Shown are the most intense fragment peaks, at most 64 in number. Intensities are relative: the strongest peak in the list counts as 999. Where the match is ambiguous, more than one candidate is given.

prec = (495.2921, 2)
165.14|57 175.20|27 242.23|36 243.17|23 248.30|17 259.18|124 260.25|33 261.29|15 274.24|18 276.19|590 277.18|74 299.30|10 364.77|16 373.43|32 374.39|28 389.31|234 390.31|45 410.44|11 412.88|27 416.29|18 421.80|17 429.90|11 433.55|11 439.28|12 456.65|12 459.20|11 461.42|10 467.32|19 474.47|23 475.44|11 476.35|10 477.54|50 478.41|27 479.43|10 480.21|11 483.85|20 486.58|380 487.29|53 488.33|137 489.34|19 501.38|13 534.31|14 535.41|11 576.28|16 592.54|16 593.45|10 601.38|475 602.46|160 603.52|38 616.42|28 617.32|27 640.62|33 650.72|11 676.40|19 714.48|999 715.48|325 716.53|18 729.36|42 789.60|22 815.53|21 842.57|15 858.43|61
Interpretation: FQIIDVVR
Match confidence: almost certain
Modified residues: none
Calculated mass: 988.5706 Da
Explained intensity: 76%
Measured neutral mass: 988.570 Da
Residues the ladder does not order: F1-Q2
Peaks accounted for:
m/z 175.20: y1+
m/z 259.18: b2-NH3+
m/z 276.19: b2+
m/z 373.43: y3+
m/z 389.31: b3+
m/z 390.31: b3+ 13C
m/z 486.58: precursor-H2O++
m/z 488.33: y4+
m/z 489.34: y4+ 13C
m/z 601.38: y5+
m/z 602.46: y5+ 13C
m/z 714.48: y6+
m/z 715.48: y6+ 13C
m/z 815.53: b7+

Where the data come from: The study covers Bathymodiolus thermophilus and Bathymodiolus azoricus. Sample conditions: material: gill tissue. enzyme=trypsin. Fragments were measured at unit resolution, so match them within 0.5 m/z.